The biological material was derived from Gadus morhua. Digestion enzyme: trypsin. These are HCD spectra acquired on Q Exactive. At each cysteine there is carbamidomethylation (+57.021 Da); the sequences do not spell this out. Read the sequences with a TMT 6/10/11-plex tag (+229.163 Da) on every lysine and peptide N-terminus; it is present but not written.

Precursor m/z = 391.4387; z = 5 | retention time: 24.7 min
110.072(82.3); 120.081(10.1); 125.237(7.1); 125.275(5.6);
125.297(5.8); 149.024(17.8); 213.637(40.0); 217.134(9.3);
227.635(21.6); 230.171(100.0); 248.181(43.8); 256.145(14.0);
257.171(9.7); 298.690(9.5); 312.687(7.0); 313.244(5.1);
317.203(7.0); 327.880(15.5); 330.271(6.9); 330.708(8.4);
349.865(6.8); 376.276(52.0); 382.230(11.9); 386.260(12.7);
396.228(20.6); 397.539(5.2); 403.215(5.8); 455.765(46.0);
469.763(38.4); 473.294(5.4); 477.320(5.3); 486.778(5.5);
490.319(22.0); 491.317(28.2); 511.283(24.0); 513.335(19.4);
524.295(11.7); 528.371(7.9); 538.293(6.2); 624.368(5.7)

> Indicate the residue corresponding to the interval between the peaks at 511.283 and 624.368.
The difference is 113.085, which corresponds to leucine or isoleucine (L/I), residue mass 113.084.

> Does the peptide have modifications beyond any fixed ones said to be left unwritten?
None.

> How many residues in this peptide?
A total of 11 residues.

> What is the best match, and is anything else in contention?
- SHGIKPFSQHK 99%

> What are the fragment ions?
immonium H at 110.072; immonium F at 120.081; b2 2+ at 227.635; whole tag at 230.171; b3 2+ at 256.145; y2 2+ at 257.171; b4 2+ at 312.687; b1 at 317.203; b5 3+ at 327.880; y1 at 376.276; y6 2+ at 486.778; b5 2+ at 491.317; b3 at 511.283; y2 at 513.335; int. GIK at 528.371; b4 at 624.368